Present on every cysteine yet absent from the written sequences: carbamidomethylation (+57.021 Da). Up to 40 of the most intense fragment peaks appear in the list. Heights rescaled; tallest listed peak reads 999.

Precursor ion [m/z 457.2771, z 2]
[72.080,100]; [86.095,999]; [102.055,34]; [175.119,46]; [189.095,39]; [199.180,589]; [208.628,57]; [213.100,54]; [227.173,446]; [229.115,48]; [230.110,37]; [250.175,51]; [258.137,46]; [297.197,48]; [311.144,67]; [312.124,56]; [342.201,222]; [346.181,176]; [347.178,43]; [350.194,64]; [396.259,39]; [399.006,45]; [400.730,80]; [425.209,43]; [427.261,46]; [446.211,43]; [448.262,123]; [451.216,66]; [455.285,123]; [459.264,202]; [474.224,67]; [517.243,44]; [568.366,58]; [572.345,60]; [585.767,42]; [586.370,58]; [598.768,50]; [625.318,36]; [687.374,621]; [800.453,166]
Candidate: ILDLIGNR
How sure: 99%
Other contenders: -
Modifications: none; Molecular formula: C40H72N12O12; Calculated mass: 912.5393 Da; Matched intensity: 76%; Cleavages seen: 6 of 7; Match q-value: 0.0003
Fragment annotation: y1 +R (175.119), y3 +GN (346.181), y4 +I (459.264), y5 +L (572.345), y6 +D (687.374), y7 +L (800.453), y7²⁺ (400.730), b2 +IL (227.173), b3 +D (342.201), b4 +L (455.285), b5 +I (568.366), a2 (199.180), precursor-H2O²⁺ (448.262), LD internal (229.115), imm. L/I (86.095)

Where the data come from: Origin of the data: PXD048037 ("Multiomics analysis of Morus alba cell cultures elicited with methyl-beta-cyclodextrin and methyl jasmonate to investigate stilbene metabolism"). The sample was prepared from Morus alba. The sample: material: suspension culture cells; extract: total protein, phenol extraction, tryptic digest. The proteins underwent trypsin digestion. Instrument and fragmentation method: 6550 iFunnel Q-TOF LC/MS, CID.